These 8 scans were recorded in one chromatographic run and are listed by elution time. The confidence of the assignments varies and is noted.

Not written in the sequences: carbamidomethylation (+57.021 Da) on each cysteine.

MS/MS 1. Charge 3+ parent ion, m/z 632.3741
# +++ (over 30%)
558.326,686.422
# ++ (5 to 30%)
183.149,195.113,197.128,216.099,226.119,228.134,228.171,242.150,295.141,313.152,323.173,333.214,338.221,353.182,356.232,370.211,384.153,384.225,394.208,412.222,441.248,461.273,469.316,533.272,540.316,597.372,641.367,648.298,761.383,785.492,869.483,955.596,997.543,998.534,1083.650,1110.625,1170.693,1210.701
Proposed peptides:
- THAIK(+14.02)FVEGLIVTLSPR: very weak
- THAIKFVE(+14.02)GLIVTLSPR: very weak
Marked peaks, assuming the first:
  228.134 y4-NH3^2
  785.492 y7
  955.596 y9
  997.543 b9
  1110.625 b10

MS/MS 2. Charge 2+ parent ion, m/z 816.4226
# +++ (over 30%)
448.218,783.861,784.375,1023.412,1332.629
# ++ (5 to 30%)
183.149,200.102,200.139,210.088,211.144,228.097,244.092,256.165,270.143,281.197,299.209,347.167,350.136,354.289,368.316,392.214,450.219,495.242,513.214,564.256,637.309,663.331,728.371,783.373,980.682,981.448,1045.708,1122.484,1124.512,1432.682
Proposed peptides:
- AKVPLVSNEECQTR at M+1: strong
Explained intensity: 34% | Cleavages seen: 5 of 13 | Residues the ladder does not order: A1-K2, P4-L5, S7-E10, C11-R14
Marked peaks:
  200.139 b2
  281.197 b3-H2O
  299.209 b3
  564.256 y4
  1023.412 y8
  1122.484 y9
  1332.629 y11

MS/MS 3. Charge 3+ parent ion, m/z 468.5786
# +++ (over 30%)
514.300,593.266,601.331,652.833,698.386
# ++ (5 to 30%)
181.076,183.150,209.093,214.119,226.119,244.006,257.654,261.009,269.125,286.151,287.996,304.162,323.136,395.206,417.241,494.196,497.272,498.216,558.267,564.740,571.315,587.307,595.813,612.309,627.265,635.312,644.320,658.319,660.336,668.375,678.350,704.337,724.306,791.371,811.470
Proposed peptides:
- VNNKDLPSPIER + a sodium ion in place of a proton (+21.982 Da) (site open): strong
Marked peaks:
  214.119 b2
  257.654 y4^2
  286.151 y2-H2O
  304.162 y2
  494.196 internal NNKD(+21.98)
  497.272 y4-NH3
  514.300 y4
  593.266 b5
  595.813 y10^2
  601.331 y5
  644.320 y11-NH3^2
  652.833 y11^2
  698.386 y6
  811.470 y7

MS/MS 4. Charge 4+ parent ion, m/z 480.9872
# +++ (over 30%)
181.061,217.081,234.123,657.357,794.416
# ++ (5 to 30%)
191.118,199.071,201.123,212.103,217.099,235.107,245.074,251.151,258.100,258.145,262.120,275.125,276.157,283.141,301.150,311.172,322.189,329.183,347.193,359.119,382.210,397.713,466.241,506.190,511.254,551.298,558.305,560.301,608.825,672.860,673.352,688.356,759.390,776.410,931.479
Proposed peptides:
- DQ(+0.98)NFAGATAIHHPNVAEK: strong
- DQN(+0.98)FAGATAIHHPNVAEK: very weak
Explained intensity: 79% | Cleavages seen: 12 of 17 | Residues the ladder does not order: D1-Q2, G6-A7, A9-I10, N14-V15, E17-K18
Marked peaks, assuming the first:
  212.103 internal PN
  217.081 a2
  234.123 internal NF-CO
  245.074 b2
  251.151 internal IH
  258.145 y2-H2O
  262.120 internal NF
  275.125 internal HH
  276.157 y2
  301.150 internal AGAT
  311.172 internal PNV
  322.189 internal AIH
  329.183 y6^2
  347.193 y3
  359.119 b3
  382.210 internal PNVA
  397.713 y7^2
  466.241 y8^2
  506.190 b4
  511.254 internal PNVAE
  558.305 y10^2
  560.301 y5
  608.825 y11^2
  657.357 y6
  672.860 y13^2
  776.410 y7-H2O
  794.416 y7
  931.479 y8

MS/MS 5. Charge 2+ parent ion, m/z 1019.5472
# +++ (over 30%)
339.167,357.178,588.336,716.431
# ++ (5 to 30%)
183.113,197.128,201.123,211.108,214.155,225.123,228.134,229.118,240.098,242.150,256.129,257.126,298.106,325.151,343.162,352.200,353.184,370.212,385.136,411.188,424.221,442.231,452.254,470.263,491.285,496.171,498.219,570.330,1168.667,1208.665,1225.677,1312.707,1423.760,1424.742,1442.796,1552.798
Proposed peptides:
- EVQLQQSGPELEK(+14.02)PGASVK: very weak
- EVQLQQSGPE(+14.02)LEKPGASVK: very weak
- EVQLQQSGPELE(+14.02)KPGASVK: very weak
Marked peaks, assuming the first:
  201.123 a2
  211.108 b2-H2O
  229.118 b2
  339.167 b3-H2O
  357.178 b3
  370.212 internal QLQ
  452.254 b4-H2O
  470.263 b4
  1168.667 y11
  1208.665 y12-NH3
  1225.677 y12
  1312.707 y13
  1423.760 y14-NH3

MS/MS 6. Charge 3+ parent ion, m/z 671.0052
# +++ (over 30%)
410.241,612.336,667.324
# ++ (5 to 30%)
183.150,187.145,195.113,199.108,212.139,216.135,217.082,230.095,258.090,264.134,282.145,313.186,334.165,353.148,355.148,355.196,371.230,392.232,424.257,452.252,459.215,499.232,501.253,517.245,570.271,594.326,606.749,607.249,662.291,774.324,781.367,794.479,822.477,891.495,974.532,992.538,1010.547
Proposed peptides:
- KLEPSGPISTINPCP(+15.99)PCK: very weak
- KLEPSGPISTINPCPP(+15.99)CK: very weak
Marked peaks, assuming the first:
  355.196 b7^2
  371.230 b3
  452.252 internal PSGPI
  499.232 y4-H2O
  517.245 y4
  594.326 b6-H2O
  612.336 b6
  774.324 y6
  794.479 a8
  822.477 b8
  891.495 b9-H2O
  992.538 b10-H2O
  1010.547 b10

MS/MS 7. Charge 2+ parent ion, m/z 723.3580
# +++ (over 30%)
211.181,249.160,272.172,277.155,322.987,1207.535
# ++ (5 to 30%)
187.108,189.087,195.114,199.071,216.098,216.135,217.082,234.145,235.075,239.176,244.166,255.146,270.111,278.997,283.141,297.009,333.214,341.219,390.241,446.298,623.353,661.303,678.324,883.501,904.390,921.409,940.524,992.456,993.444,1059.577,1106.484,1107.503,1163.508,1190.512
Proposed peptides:
- (+26.02)-VITNANENYEPR: moderate
Marked peaks:
  211.181 a2
  216.098 internal TN
  239.176 b2
  255.146 y2-NH3
  272.172 y2
  661.303 y5-NH3
  678.324 y5
  904.390 y7-NH3
  921.409 y7
  992.456 y8
  1106.484 y9
  1190.512 y10-NH3
  1207.535 y10

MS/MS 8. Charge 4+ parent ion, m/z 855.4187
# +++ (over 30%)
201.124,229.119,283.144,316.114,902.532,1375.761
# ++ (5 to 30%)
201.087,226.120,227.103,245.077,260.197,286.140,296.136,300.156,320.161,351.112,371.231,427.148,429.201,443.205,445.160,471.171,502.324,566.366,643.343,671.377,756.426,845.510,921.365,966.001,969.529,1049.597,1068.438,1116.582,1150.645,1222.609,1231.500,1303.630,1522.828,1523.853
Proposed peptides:
- MEAEDLGIYFCSQTTHVPWTFGGGTKLEIK at M+3: weak
Marked peaks:
  260.197 y2
  371.231 y3-H2O
  502.324 y4
  845.510 y8
  902.532 y9
  1049.597 y10
  1150.645 y11

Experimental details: The peptides come from proteins digested with trypsin. Acquisition: HCD on Q Exactive.